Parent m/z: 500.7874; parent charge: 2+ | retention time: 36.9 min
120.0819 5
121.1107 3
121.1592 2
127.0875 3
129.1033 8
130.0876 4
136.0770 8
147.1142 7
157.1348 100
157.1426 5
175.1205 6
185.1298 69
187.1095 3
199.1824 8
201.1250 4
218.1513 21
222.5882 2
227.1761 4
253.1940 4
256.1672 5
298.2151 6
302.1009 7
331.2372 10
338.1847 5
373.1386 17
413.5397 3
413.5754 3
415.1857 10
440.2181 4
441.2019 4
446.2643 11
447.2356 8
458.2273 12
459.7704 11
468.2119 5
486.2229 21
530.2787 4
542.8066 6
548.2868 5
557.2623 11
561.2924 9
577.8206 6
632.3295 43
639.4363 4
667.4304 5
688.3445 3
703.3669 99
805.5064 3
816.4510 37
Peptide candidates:
  ALIAADDLAK - 0.99
Calculated monoisotopic mass: 999.5601 Da | Backbone bonds with an ion: 8 of 9 | Protein's organism: Trichoplusia ni | Precursor neutral mass: 999.560 Da
Fragment ions: y1-H2O = 129.1033, y1-NH3 = 130.0876, y1 = 147.1142, a2 = 157.1348, b2 = 185.1298, int(LI-CO) = 199.1824, y2-NH3 = 201.1250, y2 = 218.1513, int(LI) = 227.1761, int(IAA) = 256.1672, b3 = 298.2151, int(ADD) = 302.1009, y3 = 331.2372, int(AADD) = 373.1386, int(ADDL) = 415.1857, y4 = 446.2643, y5 = 561.2924, y6 = 632.3295, y7 = 703.3669, y8 = 816.4510

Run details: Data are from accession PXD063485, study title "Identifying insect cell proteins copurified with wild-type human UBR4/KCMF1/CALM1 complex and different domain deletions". The sample derives from Trichoplusia ni. Sample conditions: strain: High Five cells; material: purified recombinant human UBR4/KCMF1/CALM1 complex with copurified insect proteins; extract: HisTrap affinity and size-exclusion purification. Proteins were proteolysed with trypsin. MS2 spectra: HCD, acquired on Orbitrap Exploris 480.